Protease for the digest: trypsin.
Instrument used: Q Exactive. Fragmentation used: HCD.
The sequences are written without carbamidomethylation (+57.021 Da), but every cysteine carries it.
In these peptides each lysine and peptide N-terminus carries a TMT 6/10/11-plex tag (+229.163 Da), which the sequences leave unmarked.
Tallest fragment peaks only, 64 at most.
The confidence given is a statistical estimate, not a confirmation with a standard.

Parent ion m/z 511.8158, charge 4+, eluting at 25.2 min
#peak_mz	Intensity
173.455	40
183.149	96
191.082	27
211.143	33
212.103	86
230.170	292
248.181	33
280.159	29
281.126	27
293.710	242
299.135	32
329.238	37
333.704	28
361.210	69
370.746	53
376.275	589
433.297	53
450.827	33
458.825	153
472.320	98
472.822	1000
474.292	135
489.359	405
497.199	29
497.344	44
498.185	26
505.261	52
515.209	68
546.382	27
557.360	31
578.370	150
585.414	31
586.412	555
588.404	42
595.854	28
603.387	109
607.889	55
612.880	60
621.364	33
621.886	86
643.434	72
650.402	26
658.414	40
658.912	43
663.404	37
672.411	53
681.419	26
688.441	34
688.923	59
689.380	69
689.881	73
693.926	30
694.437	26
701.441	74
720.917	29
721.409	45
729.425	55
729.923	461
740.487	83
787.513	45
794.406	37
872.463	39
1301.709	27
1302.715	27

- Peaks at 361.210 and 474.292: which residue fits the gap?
  Difference 113.082, in line with leucine or isoleucine (L/I) (residue mass 113.084).

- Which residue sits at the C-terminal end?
  Lysine, K.

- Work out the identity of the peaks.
  376.275 (y1) | 489.359 (y2) | 586.412 (y3) | 293.710 (y3(2+)) | 701.441 (y4) | 361.210 (b1) | 474.292 (b2) | 472.822 (b4(2+)) | 578.370 (b6(2+)) | 621.886 (b7(2+)) | 672.411 (b8(2+)) | 729.923 (b9(2+)) | 612.880 (b7-H2O(2+)) | 663.404 (b8-H2O(2+)) | 720.917 (b9-H2O(2+)) | 721.409 (b9-NH3(2+)) | 183.149 (int. PL-CO) | 211.143 (int. PL) | 212.103 (int. PN) | 281.126 (int. PNS-H2O) | 299.135 (int. PNS) | 515.209 (int. PNSTD) | 230.170 (whole tag)

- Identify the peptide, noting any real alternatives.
  MLIKPNSTDPLK
Estimated confidence: firm, 99%

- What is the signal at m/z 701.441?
  The m/z 701.441 peak is y4, meaning the last 4 residues (DPLK), charge 1+.